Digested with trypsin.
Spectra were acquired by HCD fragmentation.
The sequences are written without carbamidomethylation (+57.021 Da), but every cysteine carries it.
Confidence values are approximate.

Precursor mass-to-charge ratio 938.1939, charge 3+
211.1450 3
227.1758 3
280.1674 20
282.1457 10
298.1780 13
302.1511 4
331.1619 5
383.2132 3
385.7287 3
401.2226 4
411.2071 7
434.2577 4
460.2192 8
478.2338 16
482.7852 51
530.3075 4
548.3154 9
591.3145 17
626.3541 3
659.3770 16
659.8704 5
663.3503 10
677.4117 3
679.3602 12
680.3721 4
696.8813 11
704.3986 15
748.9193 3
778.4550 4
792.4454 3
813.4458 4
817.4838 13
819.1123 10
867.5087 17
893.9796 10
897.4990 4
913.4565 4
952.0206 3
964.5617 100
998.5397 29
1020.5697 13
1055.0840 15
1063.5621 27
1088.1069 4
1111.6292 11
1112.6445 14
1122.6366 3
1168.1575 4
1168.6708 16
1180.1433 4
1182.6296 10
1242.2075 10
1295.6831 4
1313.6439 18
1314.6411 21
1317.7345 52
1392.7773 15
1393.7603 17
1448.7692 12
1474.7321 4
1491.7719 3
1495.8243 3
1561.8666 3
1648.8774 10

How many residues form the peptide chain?
Residue count: 24.

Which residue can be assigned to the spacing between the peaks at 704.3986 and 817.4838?
The gap equals 113.0852 and corresponds to leucine or isoleucine (L/I), which has a residue mass of 113.0841.

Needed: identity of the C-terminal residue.
The residue is arginine (R).

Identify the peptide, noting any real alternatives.
SDKFLIIPLHSLMPTVNQTQVFKR 99%

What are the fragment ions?
mz,ion
677.4117,y5+
778.4550,y6+
1020.5697,y8+
1317.7345,y11+
659.3770,y11++
1448.7692,y12+
1561.8666,y13+
1648.8774,y14+
998.5397,y17++
1055.0840,y18++
1111.6292,y19++
1168.1575,y20++
331.1619,b3+
478.2338,b4+
591.3145,b5+
704.3986,b6+
817.4838,b7+
626.3541,b11++
1495.8243,b13+
460.2192,b4-H2O+
897.4990,b8-NH3+
280.1674,internal-PTV-H2O
298.1780,internal-PTV
679.3602,internal-PLHSLM

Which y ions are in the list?
y5, y6, y8, y11, y12, y13, y14, y17, y18, y19 and y20.